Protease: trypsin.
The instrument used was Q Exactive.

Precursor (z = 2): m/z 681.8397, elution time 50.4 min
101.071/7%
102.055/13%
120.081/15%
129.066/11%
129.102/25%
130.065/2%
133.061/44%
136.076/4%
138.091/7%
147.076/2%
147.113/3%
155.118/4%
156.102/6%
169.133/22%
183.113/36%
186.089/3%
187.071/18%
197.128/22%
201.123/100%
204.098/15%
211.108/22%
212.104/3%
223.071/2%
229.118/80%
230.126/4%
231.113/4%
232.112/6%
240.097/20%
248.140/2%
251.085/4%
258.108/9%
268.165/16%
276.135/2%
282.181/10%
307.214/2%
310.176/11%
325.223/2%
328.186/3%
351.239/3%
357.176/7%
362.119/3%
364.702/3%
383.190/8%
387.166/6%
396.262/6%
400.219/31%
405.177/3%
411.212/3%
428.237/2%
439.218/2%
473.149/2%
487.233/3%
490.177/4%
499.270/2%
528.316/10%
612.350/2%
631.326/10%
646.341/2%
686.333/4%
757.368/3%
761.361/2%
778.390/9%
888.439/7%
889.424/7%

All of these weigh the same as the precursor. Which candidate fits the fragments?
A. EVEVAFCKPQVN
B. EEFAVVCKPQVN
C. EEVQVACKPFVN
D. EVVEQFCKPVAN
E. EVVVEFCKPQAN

Choice D (EVVEQFCKPVAN).

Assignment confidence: near certain, 99%
Peak identities: imm. Q (101.071), a1 (102.055), imm. F (120.081), y1 (133.061), internal PV-CO (169.133), y2-H2O (186.089), y2-NH3 (187.071), internal PV (197.128), a2 (201.123), y2 (204.098), b2-H2O (211.108), b2 (229.118), internal CK (232.112), internal EQ-H2O (240.097), internal QF-CO (248.140), internal FC (251.085), internal EQ (258.108), internal PVA (268.165), internal QF (276.135), b3-H2O (310.176), internal KPV (325.223), b3 (328.186), internal VEQ (357.176), y4-NH3 (383.190), internal EQF-H2O (387.166), internal KPVA (396.262), y4 (400.219), internal EQF (405.177), b4-H2O (439.218), y5 (528.316), y6 (631.326), y7-NH3 (761.361), y7 (778.390), y8-NH3 (889.424)